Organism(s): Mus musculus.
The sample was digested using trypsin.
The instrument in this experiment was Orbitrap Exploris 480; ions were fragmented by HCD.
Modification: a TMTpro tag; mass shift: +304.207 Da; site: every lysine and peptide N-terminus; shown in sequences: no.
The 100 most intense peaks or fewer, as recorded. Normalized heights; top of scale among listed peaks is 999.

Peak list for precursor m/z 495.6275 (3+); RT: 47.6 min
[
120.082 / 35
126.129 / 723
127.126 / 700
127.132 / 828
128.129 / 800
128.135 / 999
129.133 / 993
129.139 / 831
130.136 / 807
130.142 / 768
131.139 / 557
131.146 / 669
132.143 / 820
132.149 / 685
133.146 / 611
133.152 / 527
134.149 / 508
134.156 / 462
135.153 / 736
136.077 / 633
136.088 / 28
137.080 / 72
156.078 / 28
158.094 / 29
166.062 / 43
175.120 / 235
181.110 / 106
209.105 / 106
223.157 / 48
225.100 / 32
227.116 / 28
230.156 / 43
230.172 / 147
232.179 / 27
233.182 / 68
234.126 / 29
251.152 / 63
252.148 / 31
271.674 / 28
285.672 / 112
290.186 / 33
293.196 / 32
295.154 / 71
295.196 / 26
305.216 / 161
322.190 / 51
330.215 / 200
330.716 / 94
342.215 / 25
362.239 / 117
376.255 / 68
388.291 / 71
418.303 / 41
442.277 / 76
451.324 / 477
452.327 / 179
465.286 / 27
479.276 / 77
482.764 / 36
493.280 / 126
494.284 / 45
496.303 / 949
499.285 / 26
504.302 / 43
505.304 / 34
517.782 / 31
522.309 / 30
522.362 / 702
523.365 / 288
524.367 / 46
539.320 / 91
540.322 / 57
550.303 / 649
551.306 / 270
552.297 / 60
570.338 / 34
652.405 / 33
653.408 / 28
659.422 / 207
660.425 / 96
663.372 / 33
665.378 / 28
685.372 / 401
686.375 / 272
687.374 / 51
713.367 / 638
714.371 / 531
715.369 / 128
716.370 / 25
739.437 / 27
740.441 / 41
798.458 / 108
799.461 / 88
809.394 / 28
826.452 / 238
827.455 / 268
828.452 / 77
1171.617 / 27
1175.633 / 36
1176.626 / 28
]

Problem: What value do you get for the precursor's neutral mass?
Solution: 1483.861 Da, where the mass equals 3 times (m/z − 1.00728).

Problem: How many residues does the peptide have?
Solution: Residues: 8.

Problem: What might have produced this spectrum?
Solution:
#1 GMGYLHAK: 99%

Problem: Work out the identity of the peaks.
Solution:
m/z 126.129: tag reporter
m/z 127.126: tag reporter
m/z 127.132: tag reporter
m/z 128.129: tag reporter
m/z 128.135: tag reporter
m/z 129.133: tag reporter
m/z 129.139: tag reporter
m/z 130.136: tag reporter
m/z 130.142: tag reporter
m/z 131.139: tag reporter
m/z 131.146: tag reporter
m/z 132.143: tag reporter
m/z 132.149: tag reporter
m/z 133.146: tag reporter
m/z 133.152: tag reporter
m/z 134.149: tag reporter
m/z 134.156: tag reporter
m/z 135.153: tag reporter
m/z 136.077: imm(Y)
m/z 137.080: imm(Y) M+1
m/z 181.110: internal-HA-CO
m/z 209.105: internal-HA
m/z 223.157: internal-LH-CO
m/z 251.152: internal-LH
m/z 305.216: cleaved tag
m/z 322.190: internal-LHA
m/z 330.215: y3²⁺
m/z 330.716: y3²⁺ M+1
m/z 362.239: b1
m/z 451.324: y1
m/z 452.327: y1 M+1
m/z 465.286: a2
m/z 493.280: b2
m/z 494.284: b2 M+1
m/z 517.782: b7²⁺
m/z 522.309: a3
m/z 522.362: y2
m/z 523.365: y2 M+1
m/z 524.367: y2 M+2
m/z 550.303: b3
m/z 551.306: b3 M+1
m/z 659.422: y3
m/z 660.425: y3 M+1
m/z 685.372: a4
m/z 686.375: a4 M+1
m/z 687.374: a4 M+2
m/z 713.367: b4
m/z 714.371: b4 M+1
m/z 715.369: b4 M+2
m/z 716.370: b4 M+3
m/z 798.458: a5
m/z 799.461: a5 M+1
m/z 826.452: b5

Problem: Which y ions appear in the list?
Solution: y1, y2 and y3.

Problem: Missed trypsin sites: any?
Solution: None were missed.

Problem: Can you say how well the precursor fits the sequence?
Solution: Calculated m/z 495.6228 implies an error of +9.4 ppm.

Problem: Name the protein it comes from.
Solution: Kinase suppressor of Ras 1 (Ksr1, Q61097), residues 670 to 677; it is shared, with other genes numbering 1.